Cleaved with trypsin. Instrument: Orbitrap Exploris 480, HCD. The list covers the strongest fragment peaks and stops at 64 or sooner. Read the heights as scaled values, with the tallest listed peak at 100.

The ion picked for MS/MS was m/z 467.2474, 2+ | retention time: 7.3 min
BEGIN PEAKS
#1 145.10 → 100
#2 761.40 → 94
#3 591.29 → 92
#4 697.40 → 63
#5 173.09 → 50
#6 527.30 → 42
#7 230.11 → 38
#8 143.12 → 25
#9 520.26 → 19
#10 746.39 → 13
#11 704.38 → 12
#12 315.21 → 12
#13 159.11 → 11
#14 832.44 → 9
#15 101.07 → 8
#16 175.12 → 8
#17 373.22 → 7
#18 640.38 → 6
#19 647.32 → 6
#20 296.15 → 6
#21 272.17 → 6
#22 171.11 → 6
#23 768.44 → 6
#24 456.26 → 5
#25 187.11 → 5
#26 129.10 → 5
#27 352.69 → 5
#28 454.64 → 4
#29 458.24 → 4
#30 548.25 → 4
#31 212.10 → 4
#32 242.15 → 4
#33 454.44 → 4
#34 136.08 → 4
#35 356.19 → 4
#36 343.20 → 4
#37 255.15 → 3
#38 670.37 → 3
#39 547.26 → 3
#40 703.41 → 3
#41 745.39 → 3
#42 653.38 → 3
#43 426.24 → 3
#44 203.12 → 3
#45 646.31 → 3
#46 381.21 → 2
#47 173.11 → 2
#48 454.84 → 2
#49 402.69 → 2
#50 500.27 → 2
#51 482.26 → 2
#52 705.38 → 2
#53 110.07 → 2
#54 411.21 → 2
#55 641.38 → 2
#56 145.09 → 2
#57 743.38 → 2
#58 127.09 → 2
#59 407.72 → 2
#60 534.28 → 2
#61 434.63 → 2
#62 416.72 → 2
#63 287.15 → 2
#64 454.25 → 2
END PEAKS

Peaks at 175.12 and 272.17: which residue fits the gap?
gap=97.05; residue=proline (P); residue mass=97.05

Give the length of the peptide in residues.
Peptide length = 9 residues.

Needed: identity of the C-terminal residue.
That is arginine (R).

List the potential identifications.
TAGIAM(+15.99)TPR (confidence 0.99)

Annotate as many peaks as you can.
175.12 is y1 | 272.17 is y2 | 373.22 is y3 | 520.26 is y4 | 591.29 is y5 | 296.15 is y5++ | 704.38 is y6 | 352.69 is y6++ | 761.40 is y7 | 381.21 is y7++ | 832.44 is y8 | 416.72 is y8++ | 173.09 is b2 | 230.11 is b3 | 343.20 is b4 | 255.15 is y2-NH3 | 356.19 is y3-NH3 | 456.26 is y4-CH4SO | 527.30 is y5-CH4SO | 287.15 is y5-H2O++ | 640.38 is y6-CH4SO | 697.40 is y7-CH4SO | 743.38 is y7-H2O | 768.44 is y8-CH4SO | 407.72 is y8-H2O++ | 212.10 is b3-H2O | 145.10 is a2 | 315.21 is a4 | 458.24 is precursor-H2O++ | 143.12 is int GI-CO | 171.11 is int GI | 242.15 is int AGI

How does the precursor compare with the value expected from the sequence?
Calculation gives m/z 467.2448, hence an error of +5.7 ppm.